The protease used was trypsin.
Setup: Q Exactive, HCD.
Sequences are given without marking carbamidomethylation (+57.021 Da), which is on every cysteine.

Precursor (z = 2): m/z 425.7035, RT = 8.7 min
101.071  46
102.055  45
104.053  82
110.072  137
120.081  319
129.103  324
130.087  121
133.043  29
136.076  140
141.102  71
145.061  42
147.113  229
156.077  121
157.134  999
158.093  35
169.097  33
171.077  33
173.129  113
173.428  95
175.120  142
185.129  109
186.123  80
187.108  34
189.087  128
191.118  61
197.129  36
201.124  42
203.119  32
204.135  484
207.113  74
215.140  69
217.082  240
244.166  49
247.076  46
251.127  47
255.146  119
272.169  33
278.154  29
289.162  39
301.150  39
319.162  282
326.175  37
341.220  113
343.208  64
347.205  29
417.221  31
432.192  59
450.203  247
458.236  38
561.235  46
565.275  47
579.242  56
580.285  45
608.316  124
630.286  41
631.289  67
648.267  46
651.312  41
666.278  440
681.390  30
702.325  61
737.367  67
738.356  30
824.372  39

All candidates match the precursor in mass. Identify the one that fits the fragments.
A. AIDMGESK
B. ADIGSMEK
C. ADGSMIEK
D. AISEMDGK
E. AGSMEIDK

D = AISEMDGK. Count the b and y ions that match: 3 for A, 1 for B, 1 for C, 7 for D and 1 for E.

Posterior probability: 99%
Fragment matches: 147.113 is y1; 204.135 is y2; 319.162 is y3; 450.203 is y4; 579.242 is y5; 666.278 is y6; 185.129 is b2; 129.103 is y1-H2O; 130.087 is y1-NH3; 186.123 is y2-H2O; 187.108 is y2-NH3; 301.150 is y3-H2O; 432.192 is y4-H2O; 561.235 is y5-H2O; 648.267 is y6-H2O; 157.134 is a2; 244.166 is a3; 173.129 is internal-IS-CO; 189.087 is internal-SE-CO; 201.124 is internal-IS; 217.082 is internal-SE; 247.076 is internal-MD; 102.055 is immonium E; 104.053 is immonium M